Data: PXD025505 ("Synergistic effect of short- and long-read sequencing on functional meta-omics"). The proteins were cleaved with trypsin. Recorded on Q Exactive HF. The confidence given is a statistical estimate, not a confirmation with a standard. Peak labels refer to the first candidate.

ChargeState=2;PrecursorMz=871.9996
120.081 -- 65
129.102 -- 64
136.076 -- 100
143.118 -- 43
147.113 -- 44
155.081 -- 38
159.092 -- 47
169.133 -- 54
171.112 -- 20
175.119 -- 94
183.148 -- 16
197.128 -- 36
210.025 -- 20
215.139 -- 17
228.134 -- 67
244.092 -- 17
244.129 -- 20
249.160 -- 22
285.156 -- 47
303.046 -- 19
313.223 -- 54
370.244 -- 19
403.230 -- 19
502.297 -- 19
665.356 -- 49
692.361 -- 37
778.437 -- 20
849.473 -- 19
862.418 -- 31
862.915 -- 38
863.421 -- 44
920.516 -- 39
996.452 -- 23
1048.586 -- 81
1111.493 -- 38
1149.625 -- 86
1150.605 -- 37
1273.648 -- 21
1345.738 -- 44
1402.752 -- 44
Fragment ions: {"y1-H2O": 129.102, "immonium Y": 136.076, "a2": 143.118, "y1": 147.113, "internal-GP": 155.081, "internal-PV-CO": 169.133, "b2": 171.112, "internal-PV": 197.128, "b3": 228.134, "internal-GGIG": 285.156, "y5": 502.297, "y6": 665.356, "y7": 778.437, "y8": 849.473, "y9": 920.516, "y11": 1048.586, "y12": 1149.625, "y14": 1345.738, "y15": 1402.752}
Candidates:
1. IGGIGPVTGAAAIYGQAVK (high, 90%)
Modifications: none
Formula: C79H131N21O23
Monoisotopic mass: 1741.9727 Da
Error: +6.9 ppm
Bonds covered: 12 of 18
Observed mass: 1741.985 Da
Residues whose order the peaks leave open: I1-G2, P6-V7, G9-A10, G15-V18